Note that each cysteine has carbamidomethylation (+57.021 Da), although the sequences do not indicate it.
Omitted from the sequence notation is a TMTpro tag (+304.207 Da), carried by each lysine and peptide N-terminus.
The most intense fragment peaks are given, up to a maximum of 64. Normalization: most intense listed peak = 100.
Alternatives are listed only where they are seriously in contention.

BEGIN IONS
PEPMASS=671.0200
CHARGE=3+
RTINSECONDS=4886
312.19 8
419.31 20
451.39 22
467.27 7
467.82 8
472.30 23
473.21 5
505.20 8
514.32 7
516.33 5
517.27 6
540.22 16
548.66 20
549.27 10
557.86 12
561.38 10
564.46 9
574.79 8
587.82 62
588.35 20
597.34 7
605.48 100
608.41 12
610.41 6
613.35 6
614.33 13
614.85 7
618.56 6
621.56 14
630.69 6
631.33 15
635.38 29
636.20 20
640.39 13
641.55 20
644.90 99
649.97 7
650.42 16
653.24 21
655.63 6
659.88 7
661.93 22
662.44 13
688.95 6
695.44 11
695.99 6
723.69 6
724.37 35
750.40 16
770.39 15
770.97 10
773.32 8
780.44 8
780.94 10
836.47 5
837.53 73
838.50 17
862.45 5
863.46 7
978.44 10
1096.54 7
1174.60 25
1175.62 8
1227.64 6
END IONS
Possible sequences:
1) AGGAYLPVDLDYPAER, 99%
Elemental formula: C85[13C]7H140N20[15N]2O28
Calculated monoisotopic mass: 2010.0383 Da
Share of listed intensity explained: 38%
Cleavages seen: 8 of 15
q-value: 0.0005
Residues the ladder does not order: A1-A4, P7-V8, P13-R16
Annotated peaks: 419.31 -> b_6^2+ | 472.30 -> y_4 | 473.21 -> y_4 13C | 517.27 -> b_8^2+ | 561.38 -> b_4 | 574.79 -> b_9^2+ | 587.82 -> y_10^2+ | 631.33 -> b_10^2+ | 635.38 -> y_5 | 688.95 -> b_11^2+ | 724.37 -> b_5 | 750.40 -> y_6 | 770.39 -> b_12^2+ | 780.94 -> y_14-18^2+ | 837.53 -> b_6 | 838.50 -> b_6 13C | 863.46 -> y_7 | 978.44 -> y_8 | 1174.60 -> y_10 | 1175.62 -> y_10 13C

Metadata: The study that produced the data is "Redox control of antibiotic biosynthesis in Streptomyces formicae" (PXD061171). Source organism: Streptomyces formicae. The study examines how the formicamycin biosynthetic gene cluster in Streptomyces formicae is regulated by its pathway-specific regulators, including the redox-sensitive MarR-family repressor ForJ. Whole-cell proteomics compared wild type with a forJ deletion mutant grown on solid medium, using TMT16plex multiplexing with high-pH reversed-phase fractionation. Experimental condition: material: whole-cell biomass; medium: SFM agar; time: 5 days growth. Digestion was done with trypsin. Precursors were fragmented using CID; instrument: Orbitrap Eclipse. Expect fragment mass errors of up to 0.5 m/z.